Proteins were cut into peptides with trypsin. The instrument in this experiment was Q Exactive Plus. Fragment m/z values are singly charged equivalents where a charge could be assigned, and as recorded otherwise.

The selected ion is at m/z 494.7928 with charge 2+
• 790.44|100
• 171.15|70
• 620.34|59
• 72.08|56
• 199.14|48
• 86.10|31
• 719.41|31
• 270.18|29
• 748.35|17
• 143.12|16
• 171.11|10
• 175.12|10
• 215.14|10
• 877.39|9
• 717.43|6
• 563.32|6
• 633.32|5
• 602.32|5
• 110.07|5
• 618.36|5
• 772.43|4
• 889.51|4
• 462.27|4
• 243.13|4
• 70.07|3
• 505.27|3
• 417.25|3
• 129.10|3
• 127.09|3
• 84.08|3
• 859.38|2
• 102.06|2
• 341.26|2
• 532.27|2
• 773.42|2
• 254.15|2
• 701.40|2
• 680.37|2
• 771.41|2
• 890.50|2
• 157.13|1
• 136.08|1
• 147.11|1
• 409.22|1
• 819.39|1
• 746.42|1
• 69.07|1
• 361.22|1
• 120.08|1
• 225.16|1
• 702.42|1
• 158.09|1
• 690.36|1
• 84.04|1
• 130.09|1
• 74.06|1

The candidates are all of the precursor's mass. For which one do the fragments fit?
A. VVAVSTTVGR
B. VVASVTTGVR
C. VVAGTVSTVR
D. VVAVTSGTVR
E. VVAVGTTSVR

Answer: E
Ion matches (b and y): 7 for A, 6 for B, 7 for C, 7 for D and 10 for E.

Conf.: firm, 99%
Assignments: V immonium 72.08, T immonium 74.06, int. VA-CO 143.12, y1-NH3 158.09, int. VA 171.11, a2 171.15, y1 175.12, b2 199.14, b3 270.18, y3 361.22, y4 462.27, y5 563.32, y6-H2O 602.32, y6 620.34, y7-H2O 701.40, y7 719.41, y8-H2O 772.43, y8-NH3 773.42, y8 790.44, y9 889.51